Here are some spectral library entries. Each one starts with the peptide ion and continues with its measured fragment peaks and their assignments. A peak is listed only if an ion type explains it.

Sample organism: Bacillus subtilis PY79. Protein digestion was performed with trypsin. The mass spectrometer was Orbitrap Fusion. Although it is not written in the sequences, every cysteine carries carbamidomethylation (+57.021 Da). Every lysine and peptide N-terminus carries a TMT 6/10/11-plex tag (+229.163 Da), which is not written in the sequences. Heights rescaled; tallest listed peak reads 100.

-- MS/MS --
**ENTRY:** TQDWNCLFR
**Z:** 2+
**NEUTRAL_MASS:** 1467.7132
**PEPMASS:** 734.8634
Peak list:
895.4261 100 y6
574.3052 88 b3
230.1708 82 cleaved tag
1468.7247 76 prec
874.4276 45 b5
175.1194 36 y1
760.3848 24 b4
1006.4642 23 a6
1034.4580 23 b6
120.0811 19 imm(F)
1138.5117 17 y8
331.2189 17 b1
732.3900 16 a4
1010.4530 15 y7
459.2780 14 b2
305.1617 13 y2-NH3
303.2240 11 a1
709.3467 10 y5
133.0434 10 imm(C(cam))
158.0928 9 y1-NH3
322.1884 8 y2
878.3998 8 y6-NH3
692.3207 8 y5-NH3
595.3043 8 y4
How sure: 0.99

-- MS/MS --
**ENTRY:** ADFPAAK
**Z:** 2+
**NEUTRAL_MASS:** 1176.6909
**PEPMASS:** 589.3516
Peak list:
1177.7042 100 prec
230.1707 86 cleaved tag
416.2355 68 b2
615.4047 46 y4
376.2768 42 y1
762.4734 25 y5
563.3042 24 b3
447.3142 15 y2
301.2081 11 b1
731.3947 11 b5
273.2131 10 a1
535.3095 10 a3
877.4988 9 y6
802.4330 8 b6
518.3516 8 y3
120.0810 7 imm(F)
660.3592 7 b4
703.4022 5 a5
How sure: 0.99

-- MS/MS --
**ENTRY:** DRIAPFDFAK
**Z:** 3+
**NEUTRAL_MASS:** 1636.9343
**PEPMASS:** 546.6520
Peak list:
1637.9462 100 prec
1044.5703 93 b7
594.3834 29 y3
668.3953 27 b4-NH3
376.2769 24 y1
447.3144 22 y2
230.1708 20 cleaved tag
709.4106 16 y4
901.5483 16 a6
501.3000 15 b2
597.3580 14 b3-NH3
953.5319 11 y6
657.4274 11 a4
120.0811 10 imm(F)
1191.6375 9 b8
360.1566 9 internal PFD
856.4790 9 y5
685.4215 8 b4
1027.5443 8 b7-NH3
484.2732 7 b2-NH3
1262.6766 7 b9
1234.6779 7 a9
782.4744 6 b5
929.5446 6 b6
1293.7551 6 y9
586.3899 4 a3
How sure: 0.99

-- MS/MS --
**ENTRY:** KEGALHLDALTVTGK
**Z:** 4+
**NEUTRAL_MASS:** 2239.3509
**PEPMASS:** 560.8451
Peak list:
1322.7869 100 b8
1094.6754 32 b6
1393.8248 29 b9
957.6149 27 b5
534.3465 21 y3
1589.9445 13 b11-H2O
433.2986 11 y2
844.5316 8 b4
633.4153 7 y4
734.4630 7 y5
929.6200 6 a5
1207.7607 6 b7
110.0716 6 imm(H)
376.2769 3 y1
230.1709 3 cleaved tag
1365.8258 3 a9
1066.6796 3 a6
816.5369 2 a4
1506.9081 2 b10
1478.9070 2 a10
How sure: 0.99

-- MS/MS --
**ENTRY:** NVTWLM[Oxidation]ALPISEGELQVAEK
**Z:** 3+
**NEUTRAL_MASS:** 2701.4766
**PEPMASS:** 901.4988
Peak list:
730.4097 100 b4
843.4937 100 b5
230.1707 77 cleaved tag
576.3566 76 y3
376.2766 68 y1
990.5261 58 b6
544.3307 51 b3
675.4255 44 y4
1061.5653 42 b7
505.3193 37 y2
1174.6484 28 b8
183.1496 27 internal LP-CO
803.4824 27 y5
926.5295 24 b6-CH4SO
997.5676 24 b7-CH4SO
443.2827 19 b2
916.5690 15 y6
1110.6512 15 b8-CH4SO
786.4597 14 y5-NH3
702.4132 13 a4
211.1446 12 internal LP
1102.6289 12 y8
159.0920 12 imm(W)
613.2847 11 internal PISEGE
242.1506 10 internal LQ
298.1768 10 internal PIS
712.4003 9 b4-H2O
526.3194 9 b3-H2O
How sure: 0.99